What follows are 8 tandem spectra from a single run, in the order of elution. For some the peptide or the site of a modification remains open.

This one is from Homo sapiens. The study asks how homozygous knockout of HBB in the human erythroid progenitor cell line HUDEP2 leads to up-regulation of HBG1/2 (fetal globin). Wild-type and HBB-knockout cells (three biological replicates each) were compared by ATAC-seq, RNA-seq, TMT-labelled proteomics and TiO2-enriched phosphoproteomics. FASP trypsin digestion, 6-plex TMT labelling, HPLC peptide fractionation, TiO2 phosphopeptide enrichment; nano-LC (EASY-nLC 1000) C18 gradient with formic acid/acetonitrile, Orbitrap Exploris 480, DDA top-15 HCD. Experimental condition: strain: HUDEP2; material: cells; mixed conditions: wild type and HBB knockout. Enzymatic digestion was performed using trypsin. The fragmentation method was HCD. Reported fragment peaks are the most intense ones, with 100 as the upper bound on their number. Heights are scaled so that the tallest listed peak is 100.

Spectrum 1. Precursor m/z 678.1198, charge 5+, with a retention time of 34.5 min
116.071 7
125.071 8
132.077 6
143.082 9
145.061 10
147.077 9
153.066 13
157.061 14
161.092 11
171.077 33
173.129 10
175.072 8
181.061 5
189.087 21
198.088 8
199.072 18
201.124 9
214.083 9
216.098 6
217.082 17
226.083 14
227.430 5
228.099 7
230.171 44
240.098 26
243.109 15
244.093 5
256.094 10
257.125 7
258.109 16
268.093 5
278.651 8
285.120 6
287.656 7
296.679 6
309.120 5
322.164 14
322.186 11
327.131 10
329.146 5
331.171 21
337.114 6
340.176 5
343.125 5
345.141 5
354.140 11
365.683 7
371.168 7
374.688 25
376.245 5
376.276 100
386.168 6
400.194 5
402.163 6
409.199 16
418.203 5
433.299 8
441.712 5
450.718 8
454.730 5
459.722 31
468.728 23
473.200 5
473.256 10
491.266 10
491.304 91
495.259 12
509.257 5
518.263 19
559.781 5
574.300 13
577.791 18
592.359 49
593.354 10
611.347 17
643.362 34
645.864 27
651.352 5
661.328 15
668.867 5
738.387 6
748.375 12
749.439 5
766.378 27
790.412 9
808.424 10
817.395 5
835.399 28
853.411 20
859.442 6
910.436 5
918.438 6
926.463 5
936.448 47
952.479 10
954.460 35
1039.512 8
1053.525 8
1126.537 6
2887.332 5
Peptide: (+229.16)-SSSTSSSTVTSSAGSEQQNQSSSGSESTDK(+229.16) as its M+3 isotope
Confidence in the match: 85%
Also possible: another sequence or form, probability 15%
Formula: C125[13C]8H221N37[15N]2O63
Matched intensity: 40%
Source protein: RING1 and YY1-binding protein (RYBP, Q8N488)
Position in protein: 179-208
Order not fixed by the main ion series: S1-S3, T4-S6, T10-S21, G24-S25, E26-S27
Assigned peaks: 198.088: internal-SAG-H2O, 216.098: internal-SAG, 230.171: cleaved tag, 296.679: y3++, 327.131: internal-SEQ-H2O, 345.141: internal-SEQ, 371.168: internal-QQN, 376.276: y1, 386.168: internal-EQQ, 402.163: internal-GSEQ, 473.200: internal-SEQQ, 473.256: b3-H2O, 491.266: b3, 491.304: y2, 574.300: b4-H2O, 738.387: a6, 748.375: b6-H2O, 766.378: b6, 790.412: y5-H2O, 808.424: y5, 835.399: b7-H2O, 853.411: b7, 926.463: a8, 936.448: b8-H2O, 952.479: y7, 954.460: b8, 1039.512: y8, 1053.525: b9, 1126.537: y9

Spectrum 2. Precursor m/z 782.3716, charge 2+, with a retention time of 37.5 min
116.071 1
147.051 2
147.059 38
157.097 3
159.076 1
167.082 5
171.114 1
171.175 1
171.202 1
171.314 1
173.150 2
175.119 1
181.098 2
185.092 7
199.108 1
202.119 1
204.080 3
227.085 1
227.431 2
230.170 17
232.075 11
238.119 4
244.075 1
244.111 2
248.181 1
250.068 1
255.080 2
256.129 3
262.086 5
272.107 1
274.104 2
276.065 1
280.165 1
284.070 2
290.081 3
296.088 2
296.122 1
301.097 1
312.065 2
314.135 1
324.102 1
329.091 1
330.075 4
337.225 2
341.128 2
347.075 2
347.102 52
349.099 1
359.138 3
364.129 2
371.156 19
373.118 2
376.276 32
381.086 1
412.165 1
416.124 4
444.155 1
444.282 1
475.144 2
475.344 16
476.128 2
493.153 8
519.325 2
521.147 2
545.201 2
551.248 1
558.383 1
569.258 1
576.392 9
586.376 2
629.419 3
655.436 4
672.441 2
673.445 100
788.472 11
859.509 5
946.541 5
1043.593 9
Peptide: C[+71.0371]GDC[+71.0371]PSADPTVK[+229.1629]
Confidence in the match: 90%
Source protein: Elongator complex protein 1 (ELP1, O95163)
Position in protein: 453-464
Assigned peaks: 147.059: a1, 157.097: internal-PS-CO, 159.076: internal-SA, 167.082: internal-PS-H2O, 171.114: internal-PT-CO, 181.098: internal-PT-H2O, 185.092: internal-PS, 199.108: internal-PT, 204.080: a2, 230.170: cleaved tag, 232.075: b2, 238.119: internal-PSA-H2O, 244.111: internal-C[+71.0371]P-CO, 256.129: internal-PSA, 262.086: internal-DC[+71.0371]-CO, 272.107: internal-C[+71.0371]P, 274.104: internal-SAD, 290.081: internal-DC[+71.0371], 296.122: internal-DPT-H2O, 314.135: internal-DPT, 329.091: b3-H2O, 341.128: internal-C[+71.0371]PS-H2O, 347.102: b3, 359.138: internal-C[+71.0371]PS, 371.156: internal-PSAD, 376.276: y1, 444.155: internal-GDC[+71.0371]P, 475.344: y2, 493.153: a4, 521.147: b4, 558.383: y3-H2O, 569.258: internal-PSADPT, 576.392: y3, 655.436: y4-H2O, 673.445: y4, 788.472: y5, 859.509: y6, 946.541: y7, 1043.593: y8

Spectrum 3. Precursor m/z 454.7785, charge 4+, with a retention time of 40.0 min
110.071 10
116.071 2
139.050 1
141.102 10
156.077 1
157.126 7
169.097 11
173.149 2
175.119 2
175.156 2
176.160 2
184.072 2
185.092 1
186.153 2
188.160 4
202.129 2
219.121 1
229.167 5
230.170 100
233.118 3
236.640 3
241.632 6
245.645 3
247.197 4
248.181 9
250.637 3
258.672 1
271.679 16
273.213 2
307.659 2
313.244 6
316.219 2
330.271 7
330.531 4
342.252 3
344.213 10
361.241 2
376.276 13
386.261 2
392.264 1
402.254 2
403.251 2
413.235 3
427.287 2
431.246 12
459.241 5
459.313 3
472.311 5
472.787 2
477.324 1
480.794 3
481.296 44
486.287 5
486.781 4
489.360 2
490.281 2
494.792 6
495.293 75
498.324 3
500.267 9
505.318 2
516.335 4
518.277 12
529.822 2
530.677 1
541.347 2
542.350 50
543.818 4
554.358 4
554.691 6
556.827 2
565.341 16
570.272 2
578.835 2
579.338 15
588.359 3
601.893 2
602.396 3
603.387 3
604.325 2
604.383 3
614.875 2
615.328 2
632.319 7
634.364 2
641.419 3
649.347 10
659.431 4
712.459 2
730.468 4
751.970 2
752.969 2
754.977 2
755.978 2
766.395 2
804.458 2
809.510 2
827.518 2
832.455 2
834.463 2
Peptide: (+229.16)-NSSNK(+229.16)PAVT(-18.01)TK(+229.16)
Confidence in the match: 80%
Also possible: (+229.16)-NSSNK(+229.16)PAVTT(-18.01)K(+229.16), probability 10%
Source protein: Nucleolar and coiled-body phosphoprotein 1 (NOLC1, Q14978)
Position in protein: 386-396
Assigned peaks, taking the likeliest candidate: 141.102: internal-PA-CO, 169.097: internal-PA, 185.092: internal-T(-18.01)T, 230.170: cleaved tag, 271.679: y3-H2O++, 316.219: a1, 344.213: b1, 376.276: y1, 403.251: a2, 413.235: b2-H2O, 431.246: b2, 459.313: y2-H2O, 472.311: internal-NK(+229.16), 477.324: y2, 486.287: b5-H2O++, 486.781: b5-NH3++, 490.281: a3, 495.293: b5++, 500.267: b3-H2O, 518.277: b3, 542.350: y3-H2O, 543.818: b6++, 579.338: b7++, 604.325: a4, 632.319: b4, 641.419: y4-H2O, 659.431: y4, 712.459: y5-H2O, 730.468: y5, 809.510: y6-H2O, 827.518: y6

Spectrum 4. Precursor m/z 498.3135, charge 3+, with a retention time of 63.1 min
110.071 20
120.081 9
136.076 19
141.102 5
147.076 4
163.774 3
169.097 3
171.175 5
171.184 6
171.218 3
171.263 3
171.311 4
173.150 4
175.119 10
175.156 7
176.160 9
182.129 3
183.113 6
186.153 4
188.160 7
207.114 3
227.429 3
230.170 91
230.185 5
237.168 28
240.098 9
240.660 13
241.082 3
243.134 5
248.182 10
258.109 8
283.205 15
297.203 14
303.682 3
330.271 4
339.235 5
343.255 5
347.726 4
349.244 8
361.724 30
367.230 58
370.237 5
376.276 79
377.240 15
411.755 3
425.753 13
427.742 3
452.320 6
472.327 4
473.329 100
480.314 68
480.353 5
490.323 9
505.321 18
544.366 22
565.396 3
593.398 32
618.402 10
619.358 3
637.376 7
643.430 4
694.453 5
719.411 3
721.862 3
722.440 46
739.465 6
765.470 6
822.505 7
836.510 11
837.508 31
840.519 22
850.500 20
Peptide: (+229.16)-HLLEQVAPK(+229.16)
Confidence in the match: 99%
Formula: C63[13C]8H119N15[15N]2O17
Matched intensity: 67%
Source protein: Plastin-2 (LCP1, P13796)
Position in protein: 301-309
Order not fixed by the main ion series: none
Assigned peaks: 110.071: Imm-H, 141.102: internal-AP-CO, 169.097: internal-AP, 230.170: cleaved tag, 237.168: y2++, 240.098: internal-EQ-H2O, 240.660: b2++, 243.134: internal-LE, 258.109: internal-EQ, 297.203: b3++, 339.235: a1, 361.724: b4++, 367.230: b1, 376.276: y1, 425.753: b5++, 452.320: a2, 473.329: y2, 480.314: b2, 544.366: y3, 593.398: b3, 643.430: y4, 722.440: b4, 822.505: a5, 850.500: b5

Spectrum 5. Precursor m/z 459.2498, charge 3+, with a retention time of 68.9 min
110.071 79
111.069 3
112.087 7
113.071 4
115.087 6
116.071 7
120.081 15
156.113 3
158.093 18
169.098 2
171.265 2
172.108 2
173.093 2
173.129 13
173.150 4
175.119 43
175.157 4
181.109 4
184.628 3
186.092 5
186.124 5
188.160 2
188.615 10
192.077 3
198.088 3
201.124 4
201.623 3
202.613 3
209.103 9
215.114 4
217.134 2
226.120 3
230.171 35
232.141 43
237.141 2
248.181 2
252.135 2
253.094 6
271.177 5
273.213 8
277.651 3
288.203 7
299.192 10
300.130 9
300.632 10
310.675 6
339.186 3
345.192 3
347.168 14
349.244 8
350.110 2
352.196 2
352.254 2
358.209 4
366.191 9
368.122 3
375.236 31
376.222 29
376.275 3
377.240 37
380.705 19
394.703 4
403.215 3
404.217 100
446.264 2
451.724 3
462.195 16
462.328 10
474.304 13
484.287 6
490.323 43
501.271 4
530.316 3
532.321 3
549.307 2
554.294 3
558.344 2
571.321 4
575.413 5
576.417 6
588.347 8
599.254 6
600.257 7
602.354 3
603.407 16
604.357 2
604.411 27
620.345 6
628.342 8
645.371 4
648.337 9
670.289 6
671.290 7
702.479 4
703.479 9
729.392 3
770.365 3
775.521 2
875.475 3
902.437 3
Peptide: [+229.1629]-C[+71.0371]PFT[-18.0106]GNVSIR
Confidence in the match: 40%
Also possible: another sequence or form, probability 60%
Assigned peaks: 112.087: Imm-R-NH3, 120.081: Imm-F, 158.093: y1-NH3, 175.119: y1, 230.171: cleaved tag, 271.177: y2-NH3, 288.203: y2, 358.209: y3-NH3, 375.236: y3, 376.222: a1, 404.217: b1, 474.304: y4, 501.271: b2, 571.321: y5-NH3, 588.347: y5, 620.345: a3, 628.342: y6-NH3, 645.371: y6, 648.337: b3, 875.475: y8, 902.437: b6

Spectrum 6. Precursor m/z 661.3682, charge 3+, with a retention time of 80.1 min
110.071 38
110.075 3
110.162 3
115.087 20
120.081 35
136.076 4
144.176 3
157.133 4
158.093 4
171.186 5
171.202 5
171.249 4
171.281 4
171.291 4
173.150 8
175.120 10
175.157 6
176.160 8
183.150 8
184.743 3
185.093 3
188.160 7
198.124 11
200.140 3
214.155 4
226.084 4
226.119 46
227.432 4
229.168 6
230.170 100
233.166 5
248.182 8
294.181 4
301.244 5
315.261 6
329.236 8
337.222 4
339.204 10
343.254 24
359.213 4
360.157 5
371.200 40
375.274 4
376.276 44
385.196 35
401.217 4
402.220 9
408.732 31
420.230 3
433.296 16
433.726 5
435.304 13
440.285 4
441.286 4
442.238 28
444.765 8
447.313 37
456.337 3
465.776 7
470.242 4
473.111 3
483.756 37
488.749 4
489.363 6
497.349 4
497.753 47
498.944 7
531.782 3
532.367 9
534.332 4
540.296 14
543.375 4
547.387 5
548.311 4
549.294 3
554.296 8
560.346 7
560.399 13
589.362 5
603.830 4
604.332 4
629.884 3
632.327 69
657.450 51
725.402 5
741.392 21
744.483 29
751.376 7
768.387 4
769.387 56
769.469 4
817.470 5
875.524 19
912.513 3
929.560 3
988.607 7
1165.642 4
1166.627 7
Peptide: [+229.1629]-IC[+71.0371]DHPQIMSPLAK[+229.1629]
Confidence in the match: 90%
Source protein: Lysine--tRNA ligase (KARS1, Q15046)
Position in protein: 462-474
Assigned peaks: 110.071: Imm-H, 185.093: internal-SP, 198.124: internal-PQ-CO, 226.119: internal-PQ, 230.170: cleaved tag, 315.261: a1, 339.204: internal-PQI, 343.254: b1, 376.276: y1, 385.196: b4++, 433.726: b5++, 447.313: y2, 470.242: internal-PQIM, 488.749: b6-H2O++, 497.753: b6++, 543.375: y3-NH3, 554.296: b7++, 560.399: y3, 604.332: a3, 632.327: b3, 657.450: y4, 741.392: a4, 744.483: y5, 751.376: b4-H2O, 769.387: b4, 875.524: y6, 988.607: y7

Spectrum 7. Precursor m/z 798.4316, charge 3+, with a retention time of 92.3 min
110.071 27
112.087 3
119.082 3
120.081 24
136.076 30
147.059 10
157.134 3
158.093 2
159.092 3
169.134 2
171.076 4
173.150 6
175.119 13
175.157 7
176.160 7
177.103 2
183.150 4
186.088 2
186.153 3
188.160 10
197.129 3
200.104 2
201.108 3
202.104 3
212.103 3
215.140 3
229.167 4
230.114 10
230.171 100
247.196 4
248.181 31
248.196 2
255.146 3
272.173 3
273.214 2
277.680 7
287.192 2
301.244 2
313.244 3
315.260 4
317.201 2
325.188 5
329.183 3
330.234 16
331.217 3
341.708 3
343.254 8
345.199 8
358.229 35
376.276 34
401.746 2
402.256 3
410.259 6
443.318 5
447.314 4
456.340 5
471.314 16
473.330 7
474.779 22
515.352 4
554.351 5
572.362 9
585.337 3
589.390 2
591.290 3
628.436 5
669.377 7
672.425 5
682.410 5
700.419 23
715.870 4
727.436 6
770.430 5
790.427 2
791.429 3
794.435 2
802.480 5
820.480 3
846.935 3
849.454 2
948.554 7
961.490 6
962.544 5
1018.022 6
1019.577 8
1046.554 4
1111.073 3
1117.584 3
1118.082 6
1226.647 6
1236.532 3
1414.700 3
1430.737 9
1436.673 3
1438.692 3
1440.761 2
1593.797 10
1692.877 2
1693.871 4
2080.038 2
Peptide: [+229.1629]-QITQVYGFYDEC[+71.0371]LRK[+229.1629] as its M+1 isotope
Confidence in the match: 90%
Assigned peaks: 112.087: Imm-R-NH3, 120.081: Imm-F, 136.076: Imm-Y, 197.129: internal-IT-H2O, 212.103: internal-TQ-H2O, 215.140: internal-IT, 230.114: internal-TQ, 230.171: cleaved tag, 329.183: internal-TQV, 330.234: a1, 358.229: b1, 376.276: y1, 401.746: y4-NH3++, 410.259: y4++, 443.318: a2, 471.314: b2, 474.779: y5++, 515.352: y2-NH3, 554.351: b3-H2O, 572.362: b3, 628.436: y3-NH3, 672.425: a4, 682.410: b4-H2O, 700.419: b4, 715.870: y9++, 802.480: y4-NH3, 846.935: y11++, 948.554: y5, 961.490: y13++, 962.544: b6, 1018.022: y14++, 1019.577: b7, 1046.554: y6-NH3, 1226.647: y7, 1430.737: y9, 1593.797: y10, 1692.877: y11, 1693.871: y11 13C

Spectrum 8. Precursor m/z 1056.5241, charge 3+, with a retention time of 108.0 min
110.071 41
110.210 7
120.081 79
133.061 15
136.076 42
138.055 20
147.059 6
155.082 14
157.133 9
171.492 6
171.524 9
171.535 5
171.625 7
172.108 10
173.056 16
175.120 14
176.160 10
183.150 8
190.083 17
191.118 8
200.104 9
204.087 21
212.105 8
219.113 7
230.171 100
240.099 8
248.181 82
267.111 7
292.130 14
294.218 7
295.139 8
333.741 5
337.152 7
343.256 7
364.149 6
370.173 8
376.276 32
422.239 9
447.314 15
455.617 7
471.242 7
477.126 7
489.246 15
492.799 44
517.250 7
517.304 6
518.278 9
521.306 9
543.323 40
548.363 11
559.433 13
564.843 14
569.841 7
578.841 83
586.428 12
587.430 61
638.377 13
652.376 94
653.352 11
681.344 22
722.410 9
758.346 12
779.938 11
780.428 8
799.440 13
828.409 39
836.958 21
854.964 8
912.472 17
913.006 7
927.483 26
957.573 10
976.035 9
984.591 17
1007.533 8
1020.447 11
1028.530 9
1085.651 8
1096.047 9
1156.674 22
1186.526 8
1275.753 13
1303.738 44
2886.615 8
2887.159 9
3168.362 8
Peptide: (+229.16)-K(+229.16)PGAGDTAFPGTGGFSATFDYQQAFGN
Confidence in the match: 90%
Formula: C138[13C]8H209N33[15N]2O44
Matched intensity: 54%
Source protein: RNA-binding protein 14 (RBM14, Q96PK6)
Position in protein: 167-193
Order not fixed by the main ion series: P2-D6, P10-T12, F15-A24
Assigned peaks: 120.081: Imm-F, 133.061: y1, 136.076: Imm-Y, 155.082: internal-PG, 172.108: internal-QA-CO, 173.056: y2-NH3, 190.083: y2, 191.118: internal-AF-CO, 200.104: internal-QA, 219.113: internal-AF, 230.171: cleaved tag, 292.130: internal-YQ, 294.218: b1++, 333.741: b2-H2O++, 337.152: y3, 364.149: internal-TFD, 370.173: internal-PGTGG, 492.799: b6++, 543.323: b7++, 559.433: a1, 569.841: b8-H2O++, 578.841: b8++, 587.430: b1, 652.376: b9++, 779.938: b12++, 799.440: b13-H2O++, 836.958: b14++, 984.591: b6, 1156.674: b8, 1275.753: a9, 1303.738: b9